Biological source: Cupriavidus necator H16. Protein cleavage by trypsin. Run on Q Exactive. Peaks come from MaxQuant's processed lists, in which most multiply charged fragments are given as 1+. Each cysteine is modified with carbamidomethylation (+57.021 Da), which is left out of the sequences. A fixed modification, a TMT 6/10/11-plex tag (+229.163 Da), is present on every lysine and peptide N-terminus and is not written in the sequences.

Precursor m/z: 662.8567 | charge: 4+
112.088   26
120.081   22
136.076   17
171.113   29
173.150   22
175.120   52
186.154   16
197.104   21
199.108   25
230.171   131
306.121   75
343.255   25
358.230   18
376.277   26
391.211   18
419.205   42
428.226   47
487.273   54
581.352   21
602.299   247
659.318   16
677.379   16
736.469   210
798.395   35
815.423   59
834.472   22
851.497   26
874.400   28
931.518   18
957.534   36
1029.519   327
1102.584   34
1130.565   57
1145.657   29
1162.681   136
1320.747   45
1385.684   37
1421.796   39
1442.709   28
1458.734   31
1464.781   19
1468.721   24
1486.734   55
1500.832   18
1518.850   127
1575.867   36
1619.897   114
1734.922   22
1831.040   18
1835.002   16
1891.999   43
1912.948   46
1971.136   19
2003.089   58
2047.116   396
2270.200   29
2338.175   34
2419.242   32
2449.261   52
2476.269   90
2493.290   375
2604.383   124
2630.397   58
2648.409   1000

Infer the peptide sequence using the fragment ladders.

Precursor: m/z 662.8567; charge: 4+; neutral mass: 2647.398 Da.

y ladder as read from the C-terminus, with water plus a proton (19.018) as the base:
y1 175.120: +156.102 = R
y 736.469: +561.349 = an unassigned stretch
y 851.497: +115.028 = D
y 1162.681: +311.184 = an unassigned stretch
y 1320.747: +158.066 = tentatively A + S, or G + T, order unknown
y 1421.796: +101.049 = T
y 1518.850: +97.054 = P
y 1619.897: +101.047 = T
y 1734.922: +115.025 = D
y 2047.116: +312.194 = possibly R + R
Step from the final y ion to the whole peptide (MH+): 601.29 = an unassigned stretch

b ladder (N-terminus first), start = proton (1.007):
b 358.230: +357.223 = tentatively Q, or A + G, after taking off the terminal +229.16, order unknown
b 487.273: +129.043 = E
b 602.299: +115.026 = D
b 659.318: +57.019 = G
b 815.423: +156.105 = R
b 1029.519: +214.096 = tentatively D + V, order unknown
b 1130.565: +101.046 = T
b 1385.684: +255.119 = an unassigned stretch
b 1486.734: +101.050 = T
b 1912.948: +426.214 = an unassigned stretch
b 2270.200: +357.252 = K(+229.16)
Going from the last b ion to the whole peptide (MH+ minus water): 360.19 = an unassigned stretch

Given the precursor mass, the b ion at 815.423 and the y ion at 1734.922 break bonds that are 99.07 apart: V
Given the precursor mass, the b ion at 1385.684 and the y ion at 1320.747 break bonds that are 57.02 apart: G
Given the precursor mass, the b ion at 2270.200 and the y ion at 175.120 break bonds that are 204.09 apart: tentatively F + G, order unknown

These steps get as far as <gap 357.223>EDGRVDTPTGT<gap 311.184>DK<gap 204.09>R, leaving the gaps open.

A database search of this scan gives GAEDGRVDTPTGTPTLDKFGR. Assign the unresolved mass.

357.223 = (tmt)-GA (calculated 357.222)
311.184 = PTL (calculated 311.185)
204.09 = FG (calculated 204.090)
Calculated mass 2647.397 Da; observed 2647.398 Da.

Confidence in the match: high
Peak annotations: 175.120 (y1 +R), 736.469 (y4 +KFG), 851.497 (y5 +D), 1162.681 (y8 +PTL), 1320.747 (y10 +GT), 1421.796 (y11 +T), 1518.850 (y12 +P), 1619.897 (y13 +T), 1734.922 (y14 +D), 2047.116 (y17 +GRV), 358.230 (b2 +GA), 487.273 (b3 +E), 602.299 (b4 +D), 659.318 (b5 +G), 815.423 (b6 +R), 1029.519 (b8 +VD), 1130.565 (b9 +T), 1385.684 (b12 +PTG), 1486.734 (b13 +T), 1912.948 (b17), 2270.200 (b18 +K), 834.472 (y5-NH3), 1145.657 (y8-NH3), 1500.832 (y12-H2O), 798.395 (b6-NH3), 1468.721 (b13-H2O), 1458.734 (a13), 2648.409 (parent), 171.113 (int. TP-CO), 199.108 (int. TP), 428.226 (int. DGRV), 677.379 (int. DKFG), 112.088 (immonium R-NH3), 120.081 (immonium F), 230.171 (whole tag)